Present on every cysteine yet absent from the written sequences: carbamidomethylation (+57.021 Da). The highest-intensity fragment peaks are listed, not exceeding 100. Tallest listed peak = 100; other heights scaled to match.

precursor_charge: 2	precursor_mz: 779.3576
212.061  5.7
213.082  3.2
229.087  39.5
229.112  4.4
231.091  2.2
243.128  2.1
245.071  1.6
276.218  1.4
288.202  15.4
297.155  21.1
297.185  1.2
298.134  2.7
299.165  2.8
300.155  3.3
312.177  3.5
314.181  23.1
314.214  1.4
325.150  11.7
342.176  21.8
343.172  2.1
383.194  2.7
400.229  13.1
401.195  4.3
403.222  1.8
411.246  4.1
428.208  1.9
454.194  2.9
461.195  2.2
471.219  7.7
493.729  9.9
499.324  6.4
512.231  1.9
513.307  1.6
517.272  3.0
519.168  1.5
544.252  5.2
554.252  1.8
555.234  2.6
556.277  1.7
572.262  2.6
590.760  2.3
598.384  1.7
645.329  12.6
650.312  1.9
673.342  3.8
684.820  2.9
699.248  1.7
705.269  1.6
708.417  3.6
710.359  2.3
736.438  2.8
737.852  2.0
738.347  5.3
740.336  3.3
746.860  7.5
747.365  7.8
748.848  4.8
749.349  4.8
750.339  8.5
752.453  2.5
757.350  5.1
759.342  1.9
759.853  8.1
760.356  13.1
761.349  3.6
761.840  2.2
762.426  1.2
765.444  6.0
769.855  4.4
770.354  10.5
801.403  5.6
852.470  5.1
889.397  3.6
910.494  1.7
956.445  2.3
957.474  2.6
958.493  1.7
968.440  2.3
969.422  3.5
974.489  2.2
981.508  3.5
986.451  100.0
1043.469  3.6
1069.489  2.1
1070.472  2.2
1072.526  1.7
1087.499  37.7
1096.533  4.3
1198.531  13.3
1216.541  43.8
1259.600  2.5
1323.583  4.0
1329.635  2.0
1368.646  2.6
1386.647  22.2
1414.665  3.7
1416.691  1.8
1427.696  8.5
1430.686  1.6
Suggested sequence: (carb)-QGIETPEDQNDLR
Match confidence: 99%
Mods: carbamylation on the N-terminus; Monoisotopic mass: 1556.7067 Da; Share of listed intensity explained: 57%; Bonds covered: 10 of 12; From protein: Splicing factor 1 (SF1, Q15637); Protein positions: 228-240; Residues whose order the peaks leave open: N10-D11, L12-R13
Peaks accounted for: y2 288.202; int(GIE) 300.155; a3 314.181; b3-NH3 325.150; b3 342.176; b4-NH3 454.194; b4 471.219; y8++ 493.729; y4 517.272; y9++ 544.252; b5-H2O 554.252; b5-NH3 555.234; b5 572.262; y5 645.329; y12-H2O++ 684.820; y6 760.356; precursor-H2O++ 770.354; y7 889.397; y8-H2O 968.440; y8-NH3 969.422; y8 986.451; y9-H2O 1069.489; y9-NH3 1070.472; y9 1087.499; y10-H2O 1198.531; y10 1216.541; y11 1329.635; y12-H2O 1368.646; y12 1386.647

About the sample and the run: The specimen is from Homo sapiens. The study examines how HER2-positive BT-474 breast cancer cells respond to the kinase inhibitor lapatinib and how kinome reprogramming and signalling rewiring arise in an established lapatinib-resistant cell line model. Proteome, kinome and phosphoproteome were profiled by mass spectrometry in three biological replicates. The sample: strain: BT-474; material: cultured breast cancer cells; extract: full proteome, hydrophilic strong anion exchange fractionation; fraction: 16. The peptides come from proteins digested with trypsin. Fragmentation mode: HCD.